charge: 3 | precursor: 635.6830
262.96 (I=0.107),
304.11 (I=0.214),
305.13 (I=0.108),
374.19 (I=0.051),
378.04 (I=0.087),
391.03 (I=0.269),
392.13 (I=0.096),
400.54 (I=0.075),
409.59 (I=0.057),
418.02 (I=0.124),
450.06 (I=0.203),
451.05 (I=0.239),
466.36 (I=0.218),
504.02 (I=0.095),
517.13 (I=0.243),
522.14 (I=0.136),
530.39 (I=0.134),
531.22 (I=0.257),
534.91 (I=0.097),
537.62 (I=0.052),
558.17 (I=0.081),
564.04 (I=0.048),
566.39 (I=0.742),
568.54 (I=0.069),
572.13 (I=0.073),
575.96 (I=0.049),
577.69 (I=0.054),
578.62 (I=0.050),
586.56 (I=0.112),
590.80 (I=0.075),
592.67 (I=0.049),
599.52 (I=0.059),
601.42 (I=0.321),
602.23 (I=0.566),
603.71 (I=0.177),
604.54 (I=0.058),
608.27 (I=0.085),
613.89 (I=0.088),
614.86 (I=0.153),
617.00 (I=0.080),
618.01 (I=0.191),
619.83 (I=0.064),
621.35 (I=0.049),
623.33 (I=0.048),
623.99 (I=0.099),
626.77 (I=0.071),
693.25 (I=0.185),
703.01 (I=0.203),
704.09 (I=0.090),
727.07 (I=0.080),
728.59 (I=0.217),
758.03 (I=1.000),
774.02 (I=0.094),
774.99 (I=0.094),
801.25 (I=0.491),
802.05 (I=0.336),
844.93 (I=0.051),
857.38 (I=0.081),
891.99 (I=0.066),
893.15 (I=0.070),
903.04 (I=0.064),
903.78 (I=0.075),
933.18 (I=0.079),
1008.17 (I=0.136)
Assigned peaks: y2 +ER 304.11 | y3 +S 391.03 | y4 +L 504.02 | y6 +AQ 703.01 | b7^2 531.22 | b8^2 +A 566.39 | b9^2 +A 602.23 | b12^2 +AQL 758.03 | b13^2 +S 801.25 | b9-H2O^2 592.67 | y3 iso1 392.13 | y6 iso1 704.09
Call: [+304.2071]-QVNTALEAAAQLSER
Reliability: high, 90%
Could also be: none
Mods: a TMTpro tag on the N-terminus
Explained intensity: 42%
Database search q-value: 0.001

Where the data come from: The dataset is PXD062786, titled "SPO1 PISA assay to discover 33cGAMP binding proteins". In terms of species, the sample is from Bacillus phage SPO1. Infected lysate plus ligand (200 µM) heated 48–58 °C; soluble fraction reduced, alkylated, precipitated, trypsin/LysC digested, TMTpro 16-plex labelled, pooled, high-pH fractionated (6); Orbitrap Eclipse with FAIMS, 180-min nanoLC, SPS-MS3 quantification. Conditions of this sample: material: phage-infected cell lysate; extract: soluble protein after heat treatment (PISA); multiplexed conditions: buffer control, 3′3′-cGAMP 200 µM, 3′3′-cGG 200 µM; heat gradient 48–58 °C. Digest: trypsin. Data were collected with CID fragmentation on Orbitrap Eclipse. Fragment masses are of low resolution, good to about 0.5 m/z.